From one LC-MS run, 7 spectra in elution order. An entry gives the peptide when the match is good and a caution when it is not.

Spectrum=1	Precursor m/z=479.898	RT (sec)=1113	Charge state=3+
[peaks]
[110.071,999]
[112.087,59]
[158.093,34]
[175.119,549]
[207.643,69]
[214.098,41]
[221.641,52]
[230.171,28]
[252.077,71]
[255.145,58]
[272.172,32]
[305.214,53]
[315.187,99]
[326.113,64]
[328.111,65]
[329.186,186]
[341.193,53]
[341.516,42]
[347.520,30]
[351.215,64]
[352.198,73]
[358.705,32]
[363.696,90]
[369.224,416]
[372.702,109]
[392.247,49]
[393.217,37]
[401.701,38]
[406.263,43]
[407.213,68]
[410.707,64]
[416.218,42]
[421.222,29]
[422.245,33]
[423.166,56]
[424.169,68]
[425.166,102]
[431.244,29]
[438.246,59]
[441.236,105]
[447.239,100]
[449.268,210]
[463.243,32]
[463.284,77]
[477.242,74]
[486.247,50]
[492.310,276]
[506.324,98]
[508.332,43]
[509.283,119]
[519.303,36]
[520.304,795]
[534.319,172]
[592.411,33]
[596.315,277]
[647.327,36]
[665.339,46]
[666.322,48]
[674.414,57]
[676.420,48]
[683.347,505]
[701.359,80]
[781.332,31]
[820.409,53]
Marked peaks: 175.119 is y1, 272.172 is y2, 369.224 is y3, 781.332 is y7, 392.247 is b1, 449.268 is b2, 520.304 is b3, 329.186 is b4++, 372.702 is b5++, 416.218 is b6++, 158.093 is y1-NH3, 255.145 is y2-NH3, 351.215 is y3-H2O, 352.198 is y3-NH3, 438.246 is y4-H3PO4, 509.283 is y5-H3PO4, 596.315 is y6-H3PO4, 683.347 is y7-H3PO4, 820.409 is y8-H3PO4, 410.707 is y8-H3PO4++, 363.696 is b5-H2O++, 407.213 is b6-H2O++, 486.247 is b8-H3PO4++, 492.310 is a3, 447.239 is prec-H3PO4+++, 110.071 is imm. H, 112.087 is imm. R-NH3, 305.214 is whole tag
Candidate sequences:
1. (tmtpro)-SGAHSSAS(ph)PPR (prob. 90%)
2. (tmtpro)-SGAHSS(ph)ASPPR (prob. 10%)
These differ only in where the modification sits.
Modified residues: a TMTpro tag on the N-terminus and phosphorylation on S8; Theoretical neutral mass: 1436.6734 Da; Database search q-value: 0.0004

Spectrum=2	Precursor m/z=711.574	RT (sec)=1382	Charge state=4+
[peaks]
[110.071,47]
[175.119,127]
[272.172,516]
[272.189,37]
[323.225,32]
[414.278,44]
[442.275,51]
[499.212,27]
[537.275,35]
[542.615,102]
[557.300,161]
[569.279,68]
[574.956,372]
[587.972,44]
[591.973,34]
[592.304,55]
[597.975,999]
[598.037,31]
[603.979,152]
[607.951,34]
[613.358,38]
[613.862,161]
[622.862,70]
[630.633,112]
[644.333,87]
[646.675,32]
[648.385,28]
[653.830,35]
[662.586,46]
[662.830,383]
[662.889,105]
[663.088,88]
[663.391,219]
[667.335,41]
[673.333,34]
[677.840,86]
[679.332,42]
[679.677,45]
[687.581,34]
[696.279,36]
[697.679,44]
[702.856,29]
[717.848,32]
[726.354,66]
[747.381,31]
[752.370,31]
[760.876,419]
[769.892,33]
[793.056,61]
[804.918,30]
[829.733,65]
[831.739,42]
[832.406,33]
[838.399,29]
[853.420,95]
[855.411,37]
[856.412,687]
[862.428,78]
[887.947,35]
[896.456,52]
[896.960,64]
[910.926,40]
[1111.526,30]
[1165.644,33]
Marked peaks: 175.119 is y1, 272.172 is y2, 442.275 is b1, 557.300 is b2, 644.333 is b3, 856.412 is b5, 569.279 is b8++, 838.399 is b5-H2O, 414.278 is a1, 110.071 is imm. H
Candidate sequences:
1. (tmtpro)-HDSPDPSPPRRPQHNS(ph)SGAS(ph)PR (prob. 35%)
2. (tmtpro)-HDSPDPSPPRRPQHNSS(ph)GAS(ph)PR (prob. 25%)
3. (tmtpro)-HDSPDPS(ph)PPRRPQHNSSGAS(ph)PR (prob. 25%)
These differ only in where the modification sits.

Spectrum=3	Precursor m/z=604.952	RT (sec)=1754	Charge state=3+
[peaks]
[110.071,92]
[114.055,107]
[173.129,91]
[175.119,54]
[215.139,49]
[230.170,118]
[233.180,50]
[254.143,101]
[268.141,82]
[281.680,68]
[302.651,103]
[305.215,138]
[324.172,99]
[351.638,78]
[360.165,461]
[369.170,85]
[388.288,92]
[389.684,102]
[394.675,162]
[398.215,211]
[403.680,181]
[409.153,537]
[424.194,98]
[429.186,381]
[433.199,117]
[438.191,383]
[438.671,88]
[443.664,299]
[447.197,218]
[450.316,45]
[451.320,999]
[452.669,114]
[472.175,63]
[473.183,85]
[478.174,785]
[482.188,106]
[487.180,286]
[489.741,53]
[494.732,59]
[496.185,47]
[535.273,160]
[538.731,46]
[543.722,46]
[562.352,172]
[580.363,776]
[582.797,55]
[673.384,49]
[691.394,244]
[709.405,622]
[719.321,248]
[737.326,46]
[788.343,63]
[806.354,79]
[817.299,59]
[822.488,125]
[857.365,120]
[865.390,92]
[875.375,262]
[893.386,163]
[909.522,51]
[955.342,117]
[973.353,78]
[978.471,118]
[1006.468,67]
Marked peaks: 451.320 is y1, 580.363 is y2, 709.405 is y3, 822.488 is y4, 909.522 is y5, 114.055 is b1, 398.215 is b3, 535.273 is b4, 268.141 is b4++, 351.638 is b5++, 817.299 is b6, 409.153 is b6++, 452.669 is b7++, 496.185 is b8++, 562.352 is y2-H2O, 281.680 is y2-H2O++, 691.394 is y3-H2O, 302.651 is b5-H3PO4++, 719.321 is b6-H3PO4, 360.165 is b6-H3PO4++, 806.354 is b7-H3PO4, 403.680 is b7-H3PO4++, 443.664 is b7-H2O++, 893.386 is b8-H3PO4, 973.353 is b8-H2O, 447.197 is b8-H3PO4++, 487.180 is b8-H2O++, 1006.468 is b9-H3PO4, 543.722 is b9-H2O++, 110.071 is imm. H, 305.215 is whole tag
Candidate sequences:
1. (ac)-AQRHS(ph)DSSLEEK(tmtpro) (prob. 99%)
Modified residues: acetylation on the N-terminus, phosphorylation on S5 and a TMTpro tag on K12; Theoretical neutral mass: 1811.8376 Da; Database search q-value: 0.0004

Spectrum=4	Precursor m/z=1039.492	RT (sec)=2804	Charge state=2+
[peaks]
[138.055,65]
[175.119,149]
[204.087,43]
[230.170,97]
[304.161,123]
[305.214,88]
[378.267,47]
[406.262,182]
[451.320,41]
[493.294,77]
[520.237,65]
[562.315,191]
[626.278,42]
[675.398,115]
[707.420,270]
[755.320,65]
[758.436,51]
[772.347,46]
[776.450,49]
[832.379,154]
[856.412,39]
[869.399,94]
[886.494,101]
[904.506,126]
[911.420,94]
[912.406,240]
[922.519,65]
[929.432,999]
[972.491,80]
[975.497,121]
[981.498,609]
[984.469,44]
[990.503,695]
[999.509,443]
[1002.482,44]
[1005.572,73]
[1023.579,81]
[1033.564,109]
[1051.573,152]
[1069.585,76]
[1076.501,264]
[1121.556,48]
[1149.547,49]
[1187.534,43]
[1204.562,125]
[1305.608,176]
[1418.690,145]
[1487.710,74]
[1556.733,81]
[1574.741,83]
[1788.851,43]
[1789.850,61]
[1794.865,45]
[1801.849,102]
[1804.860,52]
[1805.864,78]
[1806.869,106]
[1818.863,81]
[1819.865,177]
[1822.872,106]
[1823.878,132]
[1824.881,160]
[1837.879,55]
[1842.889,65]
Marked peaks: 175.119 is y1, 304.161 is y2, 520.237 is y4, 832.379 is y7, 929.432 is y8, 1076.501 is y9, 1204.562 is y10, 1305.608 is y11, 1418.690 is y12, 406.262 is b1, 493.294 is b2, 1002.482 is b6, 1149.547 is b7, 911.420 is y8-H2O, 912.406 is y8-NH3, 1187.534 is y10-NH3, 1487.710 is y13-H3PO4, 1574.741 is y14-H3PO4, 562.315 is b3-H3PO4, 675.398 is b4-H3PO4, 776.450 is b5-H3PO4, 856.412 is b5-H2O, 904.506 is b6-H3PO4, 984.469 is b6-H2O, 1051.573 is b7-H3PO4, 378.267 is a1, 1121.556 is a7, 990.503 is prec-H3PO4++, 626.278 is PPSQSE internal, 305.214 is whole tag
Candidate sequences:
1. (tmtpro)-TSS(ph)LTQFPPSQSEER (prob. 99%)
Modified residues: a TMTpro tag on the N-terminus and phosphorylation on S3; Theoretical neutral mass: 2076.9690 Da

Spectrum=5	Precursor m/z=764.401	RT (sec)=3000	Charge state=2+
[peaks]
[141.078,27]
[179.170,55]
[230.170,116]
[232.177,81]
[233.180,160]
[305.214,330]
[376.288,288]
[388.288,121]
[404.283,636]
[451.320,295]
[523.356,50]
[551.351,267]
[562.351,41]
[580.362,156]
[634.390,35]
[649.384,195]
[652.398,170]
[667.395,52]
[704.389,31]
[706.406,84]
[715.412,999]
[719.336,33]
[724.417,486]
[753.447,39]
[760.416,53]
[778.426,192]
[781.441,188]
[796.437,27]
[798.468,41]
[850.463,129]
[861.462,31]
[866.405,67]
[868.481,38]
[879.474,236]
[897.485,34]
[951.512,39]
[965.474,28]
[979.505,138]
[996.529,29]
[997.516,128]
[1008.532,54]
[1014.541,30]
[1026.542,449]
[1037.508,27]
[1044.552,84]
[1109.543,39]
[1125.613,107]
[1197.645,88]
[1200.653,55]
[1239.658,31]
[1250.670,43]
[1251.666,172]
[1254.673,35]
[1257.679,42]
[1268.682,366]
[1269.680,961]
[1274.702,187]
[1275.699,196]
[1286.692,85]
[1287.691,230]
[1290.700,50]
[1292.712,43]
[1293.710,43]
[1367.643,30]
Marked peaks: 451.320 is y1, 580.362 is y2, 404.283 is b1, 551.351 is b2, 652.398 is b3, 781.441 is b4, 562.351 is y2-H2O, 649.384 is y3-H3PO4, 778.426 is y4-H3PO4, 879.474 is y5-H3PO4, 1026.542 is y6-H3PO4, 634.390 is b3-H2O, 850.463 is b5-H3PO4, 979.505 is b6-H3PO4, 376.288 is a1, 523.356 is a2, 753.447 is a4, 715.412 is prec-H3PO4++, 305.214 is whole tag
Candidate sequences:
1. (tmtpro)-VFTES(ph)EK(tmtpro) (prob. 99%)
Modified residues: a TMTpro tag on the N-terminus, phosphorylation on S5 and a TMTpro tag on K7; Theoretical neutral mass: 1526.7879 Da; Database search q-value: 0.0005

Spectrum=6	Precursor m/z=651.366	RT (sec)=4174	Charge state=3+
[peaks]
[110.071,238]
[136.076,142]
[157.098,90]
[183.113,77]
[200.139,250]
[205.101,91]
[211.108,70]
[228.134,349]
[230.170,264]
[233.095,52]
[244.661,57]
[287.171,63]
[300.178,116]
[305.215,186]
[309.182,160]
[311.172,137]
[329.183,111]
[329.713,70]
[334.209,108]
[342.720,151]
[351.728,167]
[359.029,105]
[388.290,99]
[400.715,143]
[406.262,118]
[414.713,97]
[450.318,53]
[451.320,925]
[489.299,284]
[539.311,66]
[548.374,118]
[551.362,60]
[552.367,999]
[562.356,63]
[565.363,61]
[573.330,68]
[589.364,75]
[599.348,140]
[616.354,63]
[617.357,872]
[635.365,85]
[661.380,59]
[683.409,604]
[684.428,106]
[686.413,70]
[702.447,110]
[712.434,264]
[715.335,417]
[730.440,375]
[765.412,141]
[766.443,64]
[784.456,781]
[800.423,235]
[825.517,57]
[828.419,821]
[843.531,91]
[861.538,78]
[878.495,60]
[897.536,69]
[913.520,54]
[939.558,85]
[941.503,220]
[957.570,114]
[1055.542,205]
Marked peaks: 451.320 is y1, 552.367 is y2, 683.409 is y3, 784.456 is y4, 897.536 is y5, 406.262 is b1, 715.335 is b3, 828.419 is b4, 941.503 is b5, 1055.542 is b6, 766.443 is y4-H2O, 489.299 is b2-H3PO4, 617.357 is b3-H3PO4, 730.440 is b4-H3PO4, 843.531 is b5-H3PO4, 957.570 is b6-H3PO4, 800.423 is a4, 200.139 is IN-CO internal, 205.101 is TM-CO internal, 228.134 is IN internal, 233.095 is TM internal, 311.172 is NIT-H2O internal, 329.183 is NIT internal, 305.215 is whole tag
Candidate sequences:
1. (tmtpro)-TT(ph)QIINITMTK(tmtpro) (prob. 98%)
Modified residues: a TMTpro tag on the N-terminus, phosphorylation on T2 and a TMTpro tag on K11; Theoretical neutral mass: 1951.0710 Da; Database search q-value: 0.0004

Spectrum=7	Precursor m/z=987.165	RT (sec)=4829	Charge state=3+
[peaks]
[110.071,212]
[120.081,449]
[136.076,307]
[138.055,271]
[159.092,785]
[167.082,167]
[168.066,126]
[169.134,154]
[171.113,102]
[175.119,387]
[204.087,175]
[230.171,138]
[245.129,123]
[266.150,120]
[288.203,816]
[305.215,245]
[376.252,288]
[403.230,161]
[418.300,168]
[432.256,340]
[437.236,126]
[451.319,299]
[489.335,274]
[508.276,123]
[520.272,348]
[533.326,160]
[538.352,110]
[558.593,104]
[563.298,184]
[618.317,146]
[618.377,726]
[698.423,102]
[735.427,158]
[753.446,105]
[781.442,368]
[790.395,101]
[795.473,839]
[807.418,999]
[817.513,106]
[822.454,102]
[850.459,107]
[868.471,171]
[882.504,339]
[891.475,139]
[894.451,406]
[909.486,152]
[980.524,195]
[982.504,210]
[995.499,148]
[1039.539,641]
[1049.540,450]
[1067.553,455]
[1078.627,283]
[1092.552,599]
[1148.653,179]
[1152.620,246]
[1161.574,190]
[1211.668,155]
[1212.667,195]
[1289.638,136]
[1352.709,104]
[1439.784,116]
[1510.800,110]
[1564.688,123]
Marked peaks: 175.119 is y1, 288.203 is y2, 403.230 is y3, 698.423 is y6, 795.473 is y7, 882.504 is y8, 1078.627 is y10, 418.300 is b1, 533.326 is b2, 735.427 is b4, 822.454 is b5, 909.486 is b6, 980.524 is b7, 1067.553 is b8, 1352.709 is b10, 891.475 is b6-H2O, 1049.540 is b8-H2O, 508.276 is PPVVD internal, 120.081 is imm. F, 159.092 is imm. W, 305.215 is whole tag
Candidate sequences:
1. (tmtpro)-IDTTSSASWVAGSFS(ph)PVSPPVVDLR (prob. 85%)
2. (tmtpro)-IDTTSSASWVAGS(ph)FSPVSPPVVDLR (prob. 15%)
These differ only in where the modification sits.
Modified residues: a TMTpro tag on the N-terminus and phosphorylation on S15; Theoretical neutral mass: 2958.4701 Da

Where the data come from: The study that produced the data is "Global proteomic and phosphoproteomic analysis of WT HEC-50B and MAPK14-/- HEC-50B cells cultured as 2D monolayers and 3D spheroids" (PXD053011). Material from Homo sapiens was analysed. Sample conditions: strain: HEC-50B; material: cells; time: 12 days culture; extract: phosphopeptides (Fe-NTA enrichment); mixed conditions: wild type and MAPK14 knockout, 2D monolayer and 3D spheroid; fraction: 2. Peptides were generated by digestion with trypsin. Instrument used: Orbitrap Exploris 480. Fragmentation used: HCD.